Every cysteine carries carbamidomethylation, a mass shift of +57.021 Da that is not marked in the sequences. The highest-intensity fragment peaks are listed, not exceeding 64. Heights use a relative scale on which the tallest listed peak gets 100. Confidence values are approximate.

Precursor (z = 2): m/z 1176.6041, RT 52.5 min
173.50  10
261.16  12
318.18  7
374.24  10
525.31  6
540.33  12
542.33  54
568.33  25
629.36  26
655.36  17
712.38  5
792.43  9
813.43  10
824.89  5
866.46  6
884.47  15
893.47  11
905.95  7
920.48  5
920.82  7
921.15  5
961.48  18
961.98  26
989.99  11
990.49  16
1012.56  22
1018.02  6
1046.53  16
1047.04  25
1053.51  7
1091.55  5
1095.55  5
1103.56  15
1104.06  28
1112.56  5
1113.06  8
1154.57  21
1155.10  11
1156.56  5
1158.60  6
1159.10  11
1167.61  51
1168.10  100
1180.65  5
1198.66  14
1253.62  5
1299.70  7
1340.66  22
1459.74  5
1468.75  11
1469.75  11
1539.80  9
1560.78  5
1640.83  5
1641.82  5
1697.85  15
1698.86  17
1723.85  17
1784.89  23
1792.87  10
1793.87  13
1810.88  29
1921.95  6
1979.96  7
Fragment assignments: 261.16 y2 | 374.24 y3 | 542.33 y5 | 629.36 y6 | 792.43 y7 | 893.47 y8 | 1053.51 y9 | 1253.62 y11 | 1340.66 y12 | 1468.75 y13 | 1539.80 y14 | 1640.83 y15 | 1697.85 y16 | 1784.89 y17 | 1921.95 y18 | 961.48 y18++ | 1018.02 y19++ | 1091.55 y20++ | 318.18 b3 | 568.33 b5 | 655.36 b6 | 712.38 b7 | 813.43 b8 | 884.47 b9 | 1012.56 b10 | 1198.66 b12 | 1299.70 b13 | 1459.74 b14 | 1560.78 b15 | 1723.85 b16 | 1810.88 b17 | 905.95 b17++ | 989.99 b19++ | 1046.53 b20++ | 1103.56 b21++ | 525.31 y5-NH3 | 866.46 b9-H2O | 1180.65 b12-H2O | 1792.87 b17-H2O | 1793.87 b17-NH3 | 540.33 a5 | 1167.61 precursor-H2O++ | 1168.10 precursor-NH3++ | 961.98 y18++ 13C | 990.49 b19++ 13C | 1047.04 b20++ 13C | 1104.06 b21++ 13C | 1469.75 y13 13C | 1698.86 y16 13C
Sequences that fit: {"LGFLHSGTAKSVTCTYSPALNK": "99%"}
Elemental formula: C104H166N28O32S
Calculated monoisotopic mass: 2351.1944 Da
Precursor mass error: -0.3 ppm
Explained intensity: 88%
Backbone bonds with an ion: 19 of 21
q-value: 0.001
Source protein: Cellular tumor antigen p53 (TP53, P04637)
Organism: Homo sapiens
Observed mass: 2351.194 Da

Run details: organism=Homo sapiens. Recorded for this sample: material: recombinant acetylated p53 with Sirt1; genotype: p53 wild type (tetrameric), acetylated by p300; treatment: Sirt1 deacetylation with NAD+; time: 0 min after Sirt1 addition; extract: ArgC digest. How were the ions fragmented? By HCD.